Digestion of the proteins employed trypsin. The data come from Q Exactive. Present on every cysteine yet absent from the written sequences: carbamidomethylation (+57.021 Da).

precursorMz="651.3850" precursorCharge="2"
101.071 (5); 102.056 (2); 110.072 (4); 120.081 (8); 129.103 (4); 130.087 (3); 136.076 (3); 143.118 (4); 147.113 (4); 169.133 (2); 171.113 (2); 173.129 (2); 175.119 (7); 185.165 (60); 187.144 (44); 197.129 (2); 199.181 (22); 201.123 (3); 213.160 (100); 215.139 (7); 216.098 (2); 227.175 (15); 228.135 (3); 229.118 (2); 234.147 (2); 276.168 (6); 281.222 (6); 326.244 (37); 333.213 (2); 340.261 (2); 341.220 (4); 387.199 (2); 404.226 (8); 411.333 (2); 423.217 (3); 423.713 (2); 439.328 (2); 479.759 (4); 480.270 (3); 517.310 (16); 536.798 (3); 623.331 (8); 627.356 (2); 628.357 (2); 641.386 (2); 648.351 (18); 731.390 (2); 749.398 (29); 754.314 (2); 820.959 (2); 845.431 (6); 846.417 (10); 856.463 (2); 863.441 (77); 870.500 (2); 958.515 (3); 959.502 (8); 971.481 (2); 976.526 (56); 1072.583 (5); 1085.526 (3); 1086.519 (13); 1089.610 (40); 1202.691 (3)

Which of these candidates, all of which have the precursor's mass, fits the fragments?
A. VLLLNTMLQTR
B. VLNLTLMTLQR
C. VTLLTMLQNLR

VLLLNTMLQTR, labeled A. b and y ions that find a matching peak: 13 for A, 6 for B and 3 for C.

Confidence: 0.99
Assigned peaks: 101.071 -> Imm-Q | 175.119 -> y1 | 185.165 -> a2 | 199.181 -> LL-CO internal | 213.160 -> b2 | 216.098 -> NT internal | 227.175 -> LL internal | 228.135 -> LN internal | 276.168 -> y2 | 326.244 -> b3 | 340.261 -> LLL internal | 341.220 -> LLN internal | 387.199 -> y3-NH3 | 404.226 -> y3 | 411.333 -> a4 | 423.217 -> y7-H2O++ | 423.713 -> y7-NH3++ | 439.328 -> b4 | 479.759 -> y8-H2O++ | 517.310 -> y4 | 536.798 -> y9-NH3++ | 648.351 -> y5 | 731.390 -> y6-H2O | 749.398 -> y6 | 845.431 -> y7-H2O | 846.417 -> y7-NH3 | 863.441 -> y7 | 958.515 -> y8-H2O | 959.502 -> y8-NH3 | 976.526 -> y8 | 1072.583 -> y9-NH3 | 1089.610 -> y9 | 1202.691 -> y10